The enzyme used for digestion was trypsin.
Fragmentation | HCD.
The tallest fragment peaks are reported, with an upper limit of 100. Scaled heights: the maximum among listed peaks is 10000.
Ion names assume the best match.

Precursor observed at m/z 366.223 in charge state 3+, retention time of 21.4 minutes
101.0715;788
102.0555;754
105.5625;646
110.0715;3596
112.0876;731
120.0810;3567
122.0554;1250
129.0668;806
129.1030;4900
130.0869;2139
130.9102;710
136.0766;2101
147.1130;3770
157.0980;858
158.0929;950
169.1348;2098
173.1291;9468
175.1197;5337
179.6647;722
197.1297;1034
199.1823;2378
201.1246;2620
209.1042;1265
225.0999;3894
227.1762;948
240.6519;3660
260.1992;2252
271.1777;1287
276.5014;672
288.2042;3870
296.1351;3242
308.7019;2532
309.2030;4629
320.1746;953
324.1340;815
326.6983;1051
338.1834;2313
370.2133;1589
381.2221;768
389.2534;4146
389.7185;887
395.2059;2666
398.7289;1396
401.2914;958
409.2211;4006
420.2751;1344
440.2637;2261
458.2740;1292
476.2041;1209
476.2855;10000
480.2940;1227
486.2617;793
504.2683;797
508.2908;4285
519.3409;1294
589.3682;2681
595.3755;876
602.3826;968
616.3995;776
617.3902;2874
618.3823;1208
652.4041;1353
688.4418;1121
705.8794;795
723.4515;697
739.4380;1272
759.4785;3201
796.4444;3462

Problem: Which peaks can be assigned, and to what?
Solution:
* 175.12 = y1 +R
* 288.20 = y2 +I
* 389.25 = y3 +T
* 476.29 = y4 +S
* 589.37 = y5 +L
* 688.44 = y6 +V
* 759.48 = y7 +A
* 201.12 = b2 +IS
* 338.18 = b3 +H
* 409.22 = b4 +A
* 508.29 = b5 +V
* 158.09 = y1-NH3
* 271.18 = y2-NH3
* 458.27 = y4-H2O
* 440.26 = y8-NH3^2
* 320.17 = b3-H2O
* 173.13 = a2
* 480.29 = a5
* 209.10 = HA internal
* 225.10 = SH internal
* 296.14 = SHA internal
* 395.21 = SHAV internal
* 110.07 = imm(H)
* 112.09 = imm(R-NH3)

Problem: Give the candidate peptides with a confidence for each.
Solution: ISHAVLSTIR
Confidence: 0.99

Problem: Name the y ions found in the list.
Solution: y1, y2, y3, y4, y5, y6 and y7.

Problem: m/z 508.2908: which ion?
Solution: The ion at m/z 508.2908 is b5, corresponding to the first 5 residues (ISHAV), charge 1+.